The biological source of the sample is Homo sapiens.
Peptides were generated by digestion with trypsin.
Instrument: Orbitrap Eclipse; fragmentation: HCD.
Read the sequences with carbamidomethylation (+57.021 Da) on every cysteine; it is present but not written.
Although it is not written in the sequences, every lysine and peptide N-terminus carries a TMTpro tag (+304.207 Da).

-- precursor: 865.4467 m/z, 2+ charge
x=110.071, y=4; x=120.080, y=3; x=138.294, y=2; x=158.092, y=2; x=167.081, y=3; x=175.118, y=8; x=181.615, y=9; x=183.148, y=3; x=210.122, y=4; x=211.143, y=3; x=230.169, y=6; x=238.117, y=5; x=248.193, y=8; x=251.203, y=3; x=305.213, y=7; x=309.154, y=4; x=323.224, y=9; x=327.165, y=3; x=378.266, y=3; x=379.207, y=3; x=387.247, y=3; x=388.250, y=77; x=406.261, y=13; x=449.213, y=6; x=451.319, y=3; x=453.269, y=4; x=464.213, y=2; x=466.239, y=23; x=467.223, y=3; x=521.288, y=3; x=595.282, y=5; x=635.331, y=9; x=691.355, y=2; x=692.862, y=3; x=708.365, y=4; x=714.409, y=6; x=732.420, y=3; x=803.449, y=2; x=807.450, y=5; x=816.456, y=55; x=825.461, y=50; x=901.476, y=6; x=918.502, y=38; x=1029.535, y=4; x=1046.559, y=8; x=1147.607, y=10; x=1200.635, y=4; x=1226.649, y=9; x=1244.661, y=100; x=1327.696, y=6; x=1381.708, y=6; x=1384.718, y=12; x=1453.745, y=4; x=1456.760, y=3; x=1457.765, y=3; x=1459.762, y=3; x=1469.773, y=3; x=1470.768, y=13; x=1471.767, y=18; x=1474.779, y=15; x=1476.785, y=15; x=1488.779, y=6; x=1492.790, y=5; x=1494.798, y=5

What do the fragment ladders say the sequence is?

The neutral mass calculated from the precursor m/z 865.4467 and charge 2+ is 1728.879 Da.

From the C-terminus, the y series, with water plus one proton (19.018) as its origin:
y1 175.118: +156.100 = R
y3 379.207: +204.089 = perhaps F + G (order unknown)
y4 466.239: +87.032 = S
y5 595.282: +129.043 = E
y6 708.365: +113.083 = L/I
y8 918.502: +210.137 = perhaps L/I + P (order unknown)
y9 1046.559: +128.057 = Q
y10 1147.607: +101.048 = T
y11 1244.661: +97.054 = P
Intact peptide (MH+) less the final y ion: 485.23 = T(+79.97) with the terminal +304.21

Putting the steps together: T(ph)PTQ[gap 210.137]LES[gap 204.089]R. This is not a full sequence. Leu and Ile weigh the same, so both are written L.

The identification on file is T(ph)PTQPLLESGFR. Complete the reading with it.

The gap of 210.137 is PL, calculated 210.137.
The gap of 204.089 is GF, calculated 204.090.
Its calculated mass is 1728.877 Da, and the precursor gives 1728.879.

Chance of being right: 99%
Interpreted peaks: imm(F) 120.080 | y1-NH3 158.092 | y1 175.118 | int. PL-CO 183.148 | int. PL 211.143 | intact tag 305.213 | int. PTQ-H2O 309.154 | int. PTQ 327.165 | y3 379.207 | y4-NH3 449.213 | int. PLLE 453.269 | y4 466.239 | y5 595.282 | y6 708.365 | b4-H3PO4 714.409 | precursor-H3PO4++ 816.456 | y8-NH3 901.476 | y8 918.502 | y9-NH3 1029.535 | y9 1046.559 | y10 1147.607 | y11-H2O 1226.649 | y11 1244.661